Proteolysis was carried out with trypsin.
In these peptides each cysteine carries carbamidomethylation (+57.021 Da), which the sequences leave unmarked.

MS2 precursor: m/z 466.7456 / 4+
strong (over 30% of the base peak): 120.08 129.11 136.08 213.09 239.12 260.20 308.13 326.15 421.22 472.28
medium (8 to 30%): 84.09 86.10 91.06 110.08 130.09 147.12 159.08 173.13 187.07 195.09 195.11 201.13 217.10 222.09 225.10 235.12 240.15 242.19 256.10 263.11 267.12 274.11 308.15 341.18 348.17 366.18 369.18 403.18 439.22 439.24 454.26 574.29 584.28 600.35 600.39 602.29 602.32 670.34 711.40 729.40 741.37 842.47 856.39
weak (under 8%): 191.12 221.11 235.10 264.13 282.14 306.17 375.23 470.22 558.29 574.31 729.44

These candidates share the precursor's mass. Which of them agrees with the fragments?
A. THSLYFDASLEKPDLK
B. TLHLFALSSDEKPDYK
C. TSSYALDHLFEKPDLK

A, sequence THSLYFDASLEKPDLK. b and y ions matched in the spectrum: 12 for A, 1 for B and 6 for C.

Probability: 99%
Marked peaks:
F immonium 120.08
y1 147.12
b2-H2O 221.11
b2 239.12
y2-H2O 242.19
y2 260.20
b3-H2O 308.13
b3 326.15
internal KPD 341.18
b6-H2O++ 366.18
y3 375.23
b4-H2O 421.22
b4 439.24
y4-H2O 454.26
internal EKPD 470.22
y4 472.28
y10++ 558.29
a5 574.31
b5-H2O 584.28
y5 600.39
b5 602.29
y6-H2O 711.40
y6 729.40
y7 842.47